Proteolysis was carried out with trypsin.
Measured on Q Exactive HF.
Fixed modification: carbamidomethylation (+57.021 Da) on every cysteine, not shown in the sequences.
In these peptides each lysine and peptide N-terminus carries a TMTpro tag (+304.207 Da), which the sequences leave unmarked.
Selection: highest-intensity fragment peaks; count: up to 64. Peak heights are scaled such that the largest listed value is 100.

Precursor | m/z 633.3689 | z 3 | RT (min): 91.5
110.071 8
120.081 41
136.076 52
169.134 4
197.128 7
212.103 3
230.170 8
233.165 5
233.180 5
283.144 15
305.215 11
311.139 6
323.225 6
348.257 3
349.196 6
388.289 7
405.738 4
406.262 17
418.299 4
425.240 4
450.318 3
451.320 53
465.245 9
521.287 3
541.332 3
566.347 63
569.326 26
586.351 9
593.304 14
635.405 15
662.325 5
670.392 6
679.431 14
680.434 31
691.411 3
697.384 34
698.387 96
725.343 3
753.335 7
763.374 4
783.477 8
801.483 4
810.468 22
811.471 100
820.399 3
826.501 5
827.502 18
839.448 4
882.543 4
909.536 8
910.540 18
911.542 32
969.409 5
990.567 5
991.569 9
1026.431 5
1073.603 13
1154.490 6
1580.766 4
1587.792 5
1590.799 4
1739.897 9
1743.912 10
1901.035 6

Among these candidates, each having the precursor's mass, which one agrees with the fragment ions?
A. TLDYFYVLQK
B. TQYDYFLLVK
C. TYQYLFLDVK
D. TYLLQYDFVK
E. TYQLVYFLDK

Answer: E (TYQLVYFLDK). A count of matched b and y ions gives 2 for A, 3 for B, 4 for C, 3 for D and 9 for E.

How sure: confident
Marked peaks:
| m/z | ion |
|---|---|
| 120.08 | immonium F |
| 136.08 | immonium Y |
| 305.22 | cleaved tag |
| 406.26 | b1 |
| 451.32 | y1 |
| 541.33 | a2 |
| 566.35 | y2 |
| 569.33 | b2 |
| 679.43 | y3 |
| 697.38 | b3 |
| 810.47 | b4 |
| 826.50 | y4 |
| 909.54 | b5 |